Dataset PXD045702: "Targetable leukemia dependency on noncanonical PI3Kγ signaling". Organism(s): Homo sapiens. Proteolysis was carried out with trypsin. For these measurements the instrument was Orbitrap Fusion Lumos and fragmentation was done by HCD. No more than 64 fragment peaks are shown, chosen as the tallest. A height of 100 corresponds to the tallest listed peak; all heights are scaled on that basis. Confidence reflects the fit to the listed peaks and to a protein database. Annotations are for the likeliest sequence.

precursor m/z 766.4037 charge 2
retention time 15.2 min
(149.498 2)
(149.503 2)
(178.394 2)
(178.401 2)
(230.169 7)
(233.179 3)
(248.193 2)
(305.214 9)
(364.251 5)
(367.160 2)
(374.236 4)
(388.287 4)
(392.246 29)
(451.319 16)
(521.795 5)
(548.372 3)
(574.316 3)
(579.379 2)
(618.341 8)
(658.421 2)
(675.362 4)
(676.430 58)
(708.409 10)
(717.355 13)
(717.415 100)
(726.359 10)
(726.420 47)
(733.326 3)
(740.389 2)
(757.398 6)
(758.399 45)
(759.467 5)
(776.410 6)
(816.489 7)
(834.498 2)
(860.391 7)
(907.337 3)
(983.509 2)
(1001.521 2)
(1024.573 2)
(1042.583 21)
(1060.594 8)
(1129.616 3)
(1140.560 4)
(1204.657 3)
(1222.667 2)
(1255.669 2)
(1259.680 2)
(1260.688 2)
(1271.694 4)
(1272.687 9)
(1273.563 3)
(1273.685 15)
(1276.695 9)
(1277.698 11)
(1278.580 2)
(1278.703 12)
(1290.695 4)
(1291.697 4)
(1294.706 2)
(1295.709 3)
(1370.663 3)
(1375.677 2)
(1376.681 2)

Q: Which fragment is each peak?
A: 451.319 is y1; 579.379 is y2; 676.430 is y3; 1140.560 is y7; 392.246 is b1; 618.341 is b3; 675.362 is b4; 658.421 is y3-18; 759.467 is y4-98; 816.489 is y5-98; 1042.583 is y7-98; 521.795 is y7-98(2+); 758.399 is b5-98; 983.509 is b7-98; 364.251 is a1; 717.415 is precursor-98(2+); 757.398 is precursor-18(2+); 305.214 is cleaved tag

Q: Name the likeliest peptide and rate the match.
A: (+304.21)-SPEGT(+79.97)PQK(+304.21)
P(correct): 0.99

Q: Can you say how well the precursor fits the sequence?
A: The theoretical value, m/z 766.4043, yields a relative error of -0.8 ppm.

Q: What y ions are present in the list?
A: y1, y2, y3 and y7.

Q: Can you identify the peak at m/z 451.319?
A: The peak at m/z 451.319 belongs to y1, i.e. the last residue (K), charge 1+.